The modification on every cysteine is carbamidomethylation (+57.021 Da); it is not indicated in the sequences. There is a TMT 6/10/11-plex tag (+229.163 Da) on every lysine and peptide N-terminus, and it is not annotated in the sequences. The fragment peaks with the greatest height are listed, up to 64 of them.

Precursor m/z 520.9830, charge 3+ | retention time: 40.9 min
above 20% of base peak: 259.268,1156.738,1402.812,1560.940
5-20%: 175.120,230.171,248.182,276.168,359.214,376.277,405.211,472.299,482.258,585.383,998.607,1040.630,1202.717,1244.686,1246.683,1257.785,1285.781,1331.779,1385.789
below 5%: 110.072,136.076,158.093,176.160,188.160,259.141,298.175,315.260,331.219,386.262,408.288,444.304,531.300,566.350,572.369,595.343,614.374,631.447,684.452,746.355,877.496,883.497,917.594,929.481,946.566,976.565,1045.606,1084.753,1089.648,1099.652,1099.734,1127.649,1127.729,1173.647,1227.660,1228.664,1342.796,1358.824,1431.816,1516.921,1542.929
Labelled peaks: 1560.940 is prec | 1156.738 is b6 | 230.171 is tag ion | 1285.781 is b7 | 276.168 is y2 | 175.120 is y1 | 585.383 is b3 | 405.211 is y3 | 1257.785 is a7 | 472.299 is b2 | 359.214 is b1 | 684.452 is b4 | 1089.648 is y7 | 976.565 is y6 | 158.093 is y1-NH3 | 877.496 is y5 | 331.219 is a1 | 444.304 is a2 | 259.141 is y2-NH3
Possible peptides:
- EILVKDETR (very high, 99%)
Mods: only the fixed ones
Explained intensity: 47%
Bond coverage: 7 of 8
Organism: Bacillus subtilis
Observed mass: 1559.927 Da

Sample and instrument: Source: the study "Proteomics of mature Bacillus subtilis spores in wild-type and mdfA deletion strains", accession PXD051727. The sample was prepared from Bacillus subtilis PY79. Experimental condition: strain: PY79; material: mature spores; extract: high pH reversed-phase peptide fraction; fraction: 3. The proteins had been digested by trypsin. Measured on Orbitrap Fusion.